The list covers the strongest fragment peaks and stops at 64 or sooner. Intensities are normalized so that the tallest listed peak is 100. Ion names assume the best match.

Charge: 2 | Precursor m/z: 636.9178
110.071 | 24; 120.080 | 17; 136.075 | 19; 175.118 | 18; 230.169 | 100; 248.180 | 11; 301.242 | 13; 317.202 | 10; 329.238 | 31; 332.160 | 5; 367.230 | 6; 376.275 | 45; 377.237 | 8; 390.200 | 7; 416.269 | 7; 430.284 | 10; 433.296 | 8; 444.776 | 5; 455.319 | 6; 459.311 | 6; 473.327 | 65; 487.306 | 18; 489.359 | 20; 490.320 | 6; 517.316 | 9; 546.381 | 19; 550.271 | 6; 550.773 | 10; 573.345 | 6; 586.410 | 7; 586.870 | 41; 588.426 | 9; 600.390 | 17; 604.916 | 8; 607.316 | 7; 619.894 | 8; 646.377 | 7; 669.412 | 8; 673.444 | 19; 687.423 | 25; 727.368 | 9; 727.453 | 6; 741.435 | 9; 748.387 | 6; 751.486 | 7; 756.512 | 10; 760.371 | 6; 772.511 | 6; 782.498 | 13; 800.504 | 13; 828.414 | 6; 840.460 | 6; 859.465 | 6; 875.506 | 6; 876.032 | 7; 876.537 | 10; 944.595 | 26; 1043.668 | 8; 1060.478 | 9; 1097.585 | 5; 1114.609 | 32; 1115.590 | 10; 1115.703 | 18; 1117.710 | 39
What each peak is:
y1 376.275
y2 473.327
y3 586.410
y4 673.444
y7 944.595
b1 329.238
b2 416.269
b3 487.306
b4 600.390
b5 687.423
b6 800.504
y2-H2O 455.319
b5-H2O 669.412
b6-H2O 782.498
a1 301.242
a3 459.311
a6 772.511
intact tag 230.169
Top hit: [+229.1629]-VSAISLPK[+229.1629]
Est. probability: 0.99
Elemental formula: C53[13C]8H107N11[15N]2O15
Calculated mass: 1271.8219 Da
Precursor error: -0.6 ppm
Share of listed intensity explained: 45%
Cleavages seen: 7 of 7
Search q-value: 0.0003
Source protein: trypsin (LOC101085453, A0ABI7Z157)
Taxon: Felis catus
Residues whose order the peaks leave open: none

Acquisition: The sample comes from Felis catus. Cleaved with trypsin. The mass spectrometer was Orbitrap Fusion Lumos.